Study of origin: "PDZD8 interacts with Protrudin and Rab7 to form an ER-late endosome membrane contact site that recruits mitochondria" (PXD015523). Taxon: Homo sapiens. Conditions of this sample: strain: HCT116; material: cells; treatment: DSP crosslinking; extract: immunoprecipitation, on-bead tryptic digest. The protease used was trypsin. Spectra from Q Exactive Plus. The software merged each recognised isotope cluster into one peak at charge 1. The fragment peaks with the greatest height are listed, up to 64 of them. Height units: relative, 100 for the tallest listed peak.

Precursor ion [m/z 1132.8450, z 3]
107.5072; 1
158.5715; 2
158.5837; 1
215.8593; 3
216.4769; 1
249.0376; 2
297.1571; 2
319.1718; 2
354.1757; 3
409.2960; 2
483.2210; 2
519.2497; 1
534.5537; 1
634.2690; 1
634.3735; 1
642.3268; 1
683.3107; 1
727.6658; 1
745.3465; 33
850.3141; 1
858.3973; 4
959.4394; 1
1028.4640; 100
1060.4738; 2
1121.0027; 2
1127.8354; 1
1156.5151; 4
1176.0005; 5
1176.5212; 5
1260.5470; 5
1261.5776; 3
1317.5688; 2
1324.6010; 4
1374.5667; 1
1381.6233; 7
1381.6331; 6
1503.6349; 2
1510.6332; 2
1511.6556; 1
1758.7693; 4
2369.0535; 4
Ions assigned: 319.1718 (y3); 519.2497 (y5); 745.3465 (y7); 1028.4640 (y10); 1156.5151 (y11); 1324.6010 (y13); 1381.6331 (y14); 642.3268 (b5); 858.3973 (b7); 959.4394 (b8); 1060.4738 (b9); 1260.5470 (b11); 1317.5688 (b12); 1758.7693 (b17); 1121.0027 (b22^2+); 2369.0535 (b23); 1176.5212 (b23-NH3^2+); 297.1571 (PAQ internal); 354.1757 (GPAQ internal)
Assignment: DIREQSETTAEGGQGQAQEGPAQPGEPEAEGSR (prob. 90%)
Calculated mass: 3395.5098 Da | Measured neutral mass: 3395.513 Da | Stretches of unproven order: D1-Q5, S6-E7, A10-E11, G13-A17, Q18-E19, P21-A22, P24-E26, P27-E28, A29-E30, G31-R33